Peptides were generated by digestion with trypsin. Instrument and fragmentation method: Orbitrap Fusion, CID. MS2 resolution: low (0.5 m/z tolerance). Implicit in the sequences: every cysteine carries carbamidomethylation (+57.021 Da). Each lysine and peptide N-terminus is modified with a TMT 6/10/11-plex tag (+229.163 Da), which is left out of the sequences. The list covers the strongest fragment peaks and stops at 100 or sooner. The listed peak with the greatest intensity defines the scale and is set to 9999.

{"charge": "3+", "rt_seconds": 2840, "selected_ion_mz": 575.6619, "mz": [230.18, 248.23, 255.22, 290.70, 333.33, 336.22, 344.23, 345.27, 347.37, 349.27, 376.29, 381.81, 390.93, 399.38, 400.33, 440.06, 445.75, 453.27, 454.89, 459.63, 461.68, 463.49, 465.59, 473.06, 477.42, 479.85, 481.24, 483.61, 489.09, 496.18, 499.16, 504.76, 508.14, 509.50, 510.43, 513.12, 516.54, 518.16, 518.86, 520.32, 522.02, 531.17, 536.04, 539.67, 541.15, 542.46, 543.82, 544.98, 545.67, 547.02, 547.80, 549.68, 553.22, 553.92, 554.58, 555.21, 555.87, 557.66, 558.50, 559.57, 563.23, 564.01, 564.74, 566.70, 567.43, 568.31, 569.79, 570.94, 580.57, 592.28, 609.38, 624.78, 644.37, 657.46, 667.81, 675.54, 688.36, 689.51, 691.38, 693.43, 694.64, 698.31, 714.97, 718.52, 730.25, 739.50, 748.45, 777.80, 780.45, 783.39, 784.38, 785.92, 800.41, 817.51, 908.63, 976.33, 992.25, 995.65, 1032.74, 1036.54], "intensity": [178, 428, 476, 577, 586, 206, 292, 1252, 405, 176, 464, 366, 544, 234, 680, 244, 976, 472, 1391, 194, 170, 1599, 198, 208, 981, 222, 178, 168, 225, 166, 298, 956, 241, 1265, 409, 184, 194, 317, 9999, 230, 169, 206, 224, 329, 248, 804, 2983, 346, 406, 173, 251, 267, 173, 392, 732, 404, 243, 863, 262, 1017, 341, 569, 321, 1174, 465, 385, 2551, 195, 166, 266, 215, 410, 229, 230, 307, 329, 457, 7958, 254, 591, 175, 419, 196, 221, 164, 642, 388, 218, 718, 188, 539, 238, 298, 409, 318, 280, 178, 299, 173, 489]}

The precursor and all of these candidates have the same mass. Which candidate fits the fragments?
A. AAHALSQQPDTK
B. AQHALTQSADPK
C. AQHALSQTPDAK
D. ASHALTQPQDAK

A = AAHALSQQPDTK. Matched b and y ions stand at 24 for A, 7 for B, 6 for C and 4 for D.

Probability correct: 99%
Matched peaks:
mz,ion
376.29,y1
477.42,y2
689.51,y4
345.27,y4²⁺
817.51,y5
509.50,b3
693.43,b5
780.45,b6
908.63,b7
454.89,b7²⁺
1036.54,b8
518.86,b8²⁺
445.75,b7-H2O²⁺
569.79,parent-H2O³⁺
510.43,b3 iso1